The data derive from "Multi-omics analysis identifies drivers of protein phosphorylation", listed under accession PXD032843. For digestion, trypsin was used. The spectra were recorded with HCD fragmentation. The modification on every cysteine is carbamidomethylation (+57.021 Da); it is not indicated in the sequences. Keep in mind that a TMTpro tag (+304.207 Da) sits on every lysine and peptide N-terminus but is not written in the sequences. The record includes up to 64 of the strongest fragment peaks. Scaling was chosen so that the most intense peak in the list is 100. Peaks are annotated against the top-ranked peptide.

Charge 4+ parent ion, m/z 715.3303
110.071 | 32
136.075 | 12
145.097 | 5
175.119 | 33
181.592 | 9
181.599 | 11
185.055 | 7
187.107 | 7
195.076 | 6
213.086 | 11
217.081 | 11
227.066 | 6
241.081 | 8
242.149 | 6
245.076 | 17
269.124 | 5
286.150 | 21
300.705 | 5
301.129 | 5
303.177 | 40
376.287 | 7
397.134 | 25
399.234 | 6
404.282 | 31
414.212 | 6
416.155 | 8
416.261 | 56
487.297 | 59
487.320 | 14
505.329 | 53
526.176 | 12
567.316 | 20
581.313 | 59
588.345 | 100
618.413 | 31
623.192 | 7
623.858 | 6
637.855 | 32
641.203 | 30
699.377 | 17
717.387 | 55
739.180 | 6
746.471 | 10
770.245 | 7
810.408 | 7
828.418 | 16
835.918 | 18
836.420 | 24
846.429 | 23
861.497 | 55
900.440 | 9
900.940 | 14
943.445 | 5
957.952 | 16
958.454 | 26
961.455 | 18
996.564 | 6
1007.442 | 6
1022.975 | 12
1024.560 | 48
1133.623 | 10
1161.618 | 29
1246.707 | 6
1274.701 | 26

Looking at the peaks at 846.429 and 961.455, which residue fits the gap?
The peaks are 115.026 apart, matching aspartate (D) with residue mass 115.027.

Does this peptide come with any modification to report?
Yes, the peptide bears phosphorylation on S11.

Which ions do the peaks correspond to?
[(175.12, "y1 +R"), (303.18, "y2 +Q"), (416.26, "y3 +I"), (487.30, "y4 +A"), (588.35, "y5 +T"), (717.39, "y6 +E"), (846.43, "y7 +E"), (961.46, "y8 +D"), (404.28, "b1 +V"), (505.33, "b2 +T"), (618.41, "b3 +L"), (746.47, "b4 +Q"), (861.50, "b5 +D"), (1024.56, "b6 +Y"), (1161.62, "b7 +H"), (581.31, "b7(2+)"), (1274.70, "b8 +L"), (637.86, "b8(2+)"), (286.15, "y2-NH3"), (399.23, "y3-NH3"), (699.38, "y6-H2O"), (828.42, "y7-H2O"), (943.45, "y8-H2O"), (487.32, "b2-H2O"), (835.92, "b12-H3PO4(2+)"), (900.44, "b13-H3PO4(2+)"), (957.95, "b14-H3PO4(2+)"), (376.29, "a1"), (996.56, "a6"), (1133.62, "a7"), (1246.71, "a8"), (213.09, "int. PD"), (217.08, "int. DE-CO"), (227.07, "int. DE-H2O"), (242.15, "int. LQ"), (245.08, "int. DE"), (301.13, "int. YH"), (414.21, "int. YHL"), (416.16, "int. DYH"), (739.18, "int. PDS[Phospho]DED"), (110.07, "H immonium"), (136.08, "Y immonium"), (836.42, "b12-H3PO4(2+) 13C"), (900.94, "b13-H3PO4(2+) 13C"), (958.45, "b14-H3PO4(2+) 13C")]

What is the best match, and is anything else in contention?
#1 VTLQDYHLPDS[Phospho]DEDEETAIQR, secure, 99%